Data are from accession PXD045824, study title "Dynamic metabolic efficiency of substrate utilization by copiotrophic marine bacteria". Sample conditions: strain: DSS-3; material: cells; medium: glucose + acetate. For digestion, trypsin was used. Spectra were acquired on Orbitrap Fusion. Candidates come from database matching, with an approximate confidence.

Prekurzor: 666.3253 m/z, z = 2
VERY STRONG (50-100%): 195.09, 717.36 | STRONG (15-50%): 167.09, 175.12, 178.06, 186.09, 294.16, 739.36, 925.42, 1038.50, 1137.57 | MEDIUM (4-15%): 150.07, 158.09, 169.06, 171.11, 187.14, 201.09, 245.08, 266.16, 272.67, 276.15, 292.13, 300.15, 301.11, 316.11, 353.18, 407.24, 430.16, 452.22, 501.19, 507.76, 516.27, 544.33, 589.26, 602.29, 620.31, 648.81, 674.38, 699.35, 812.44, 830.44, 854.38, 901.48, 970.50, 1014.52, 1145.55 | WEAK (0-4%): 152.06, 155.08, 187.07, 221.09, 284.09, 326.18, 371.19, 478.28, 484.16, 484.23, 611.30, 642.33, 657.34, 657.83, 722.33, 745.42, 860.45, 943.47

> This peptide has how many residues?
The peptide is 12 residues long.

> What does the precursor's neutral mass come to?
In daltons, 1330.636, from (m/z − 1.00728) × 2.

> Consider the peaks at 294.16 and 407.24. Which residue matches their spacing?
Here the gap is 113.08, a match for leucine or isoleucine (L/I) with its residue mass of 113.08.

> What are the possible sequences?
1. GHVLADQYAMAR (very likely, 90%)

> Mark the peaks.
y1-NH3 158.09 | a2 167.09 | y1 175.12 | internal AD 187.07 | b2 195.09 | a3 266.16 | b3-H2O 276.15 | internal QY 292.13 | b3 294.16 | internal LAD 300.15 | b4 407.24 | b5 478.28 | y5 611.30 | y6-NH3 722.33 | y6 739.36 | y7 854.38 | y8 925.42 | y9 1038.50 | y10 1137.57
Likely also present: NADEALPPASMSK/2 at m/z 665.82, with b2 186.09 | b3 301.11 | b4 430.16 | y4 452.22 | b5 501.19 | y6 620.31 | y7 717.36 | y8 830.44 | y9 901.48 | y11 1145.55